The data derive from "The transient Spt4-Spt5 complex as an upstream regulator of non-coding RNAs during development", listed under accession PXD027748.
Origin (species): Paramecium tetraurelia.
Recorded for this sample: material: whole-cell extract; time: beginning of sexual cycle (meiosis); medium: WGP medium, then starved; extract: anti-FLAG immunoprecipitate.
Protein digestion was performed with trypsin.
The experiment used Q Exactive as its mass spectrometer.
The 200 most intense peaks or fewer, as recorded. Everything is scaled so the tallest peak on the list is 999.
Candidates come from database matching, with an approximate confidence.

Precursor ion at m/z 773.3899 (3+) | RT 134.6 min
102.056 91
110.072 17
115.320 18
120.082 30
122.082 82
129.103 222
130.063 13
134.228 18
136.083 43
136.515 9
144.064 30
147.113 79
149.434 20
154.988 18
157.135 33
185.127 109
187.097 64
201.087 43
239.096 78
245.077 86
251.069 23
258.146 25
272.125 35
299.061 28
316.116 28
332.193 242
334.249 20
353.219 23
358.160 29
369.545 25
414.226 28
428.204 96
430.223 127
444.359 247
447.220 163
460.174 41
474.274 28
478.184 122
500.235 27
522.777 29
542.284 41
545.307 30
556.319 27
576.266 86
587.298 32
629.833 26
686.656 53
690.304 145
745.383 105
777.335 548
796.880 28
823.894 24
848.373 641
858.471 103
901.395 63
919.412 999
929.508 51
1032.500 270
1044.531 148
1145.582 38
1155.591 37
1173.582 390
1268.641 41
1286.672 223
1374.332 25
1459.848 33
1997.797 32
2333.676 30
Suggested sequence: MKTIAEALADELIAASNEDGQK, 99%
Chemical formula: C97H164N26O37S; Calculated mass: 2317.1471 Da; Share of listed intensity explained: 77%; Backbone bonds with an ion: 16 of 21; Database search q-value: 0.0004; Neutral mass: 2317.148 Da; Stretches of unproven order: M1-I4, E6-A7, G20-Q21
Explained peaks: 102.056 immonium E, 129.103 y1-H2O, 147.113 y1, 157.135 internal IA-CO, 185.127 internal IA, 201.087 internal AE, 245.077 internal DE, 258.146 y2-NH3, 272.125 internal AEA, 316.116 internal ADE, 332.193 y3, 358.160 internal DEL, 447.220 y4, 474.274 b4, 522.777 b10++, 545.307 b5, 576.266 y5, 587.298 b11++, 690.304 y6, 745.383 b7, 777.335 y7, 848.373 y8, 858.471 b8, 901.395 y9-H2O, 919.412 y9, 929.508 b9, 1032.500 y10, 1044.531 b10, 1145.582 y11, 1155.591 b11-H2O, 1173.582 b11, 1268.641 b12-H2O, 1286.672 b12